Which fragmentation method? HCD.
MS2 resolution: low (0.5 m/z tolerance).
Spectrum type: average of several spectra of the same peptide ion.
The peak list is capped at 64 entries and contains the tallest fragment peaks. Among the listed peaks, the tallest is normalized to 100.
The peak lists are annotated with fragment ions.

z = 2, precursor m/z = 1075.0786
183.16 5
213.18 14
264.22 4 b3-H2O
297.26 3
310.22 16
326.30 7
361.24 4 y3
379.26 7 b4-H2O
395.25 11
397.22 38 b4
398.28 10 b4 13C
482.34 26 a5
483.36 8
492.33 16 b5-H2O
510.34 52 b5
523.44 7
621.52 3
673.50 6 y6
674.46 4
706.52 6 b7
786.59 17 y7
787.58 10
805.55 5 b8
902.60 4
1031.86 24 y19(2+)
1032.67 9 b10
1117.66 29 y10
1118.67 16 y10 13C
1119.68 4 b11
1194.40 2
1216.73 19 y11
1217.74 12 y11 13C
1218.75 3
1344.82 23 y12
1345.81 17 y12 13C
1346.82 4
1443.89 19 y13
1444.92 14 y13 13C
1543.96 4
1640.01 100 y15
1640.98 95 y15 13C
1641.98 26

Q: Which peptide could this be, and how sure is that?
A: SPPDIPVVQVSEDLVVNVSR (confidence 99%)

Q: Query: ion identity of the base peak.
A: The peak at m/z 1640.01 belongs to y15, i.e. the last 15 residues (PVVQVSEDLVVNVSR), charge 1+.

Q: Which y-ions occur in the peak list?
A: y3, y6, y7, y10, y11, y12, y13, y15 and y19.

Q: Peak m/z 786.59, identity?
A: The annotation at m/z 786.59 is y7, which stands for the last 7 residues (LVVNVSR), charge 1+.

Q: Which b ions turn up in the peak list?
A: b4, b5, b7, b8, b10 and b11.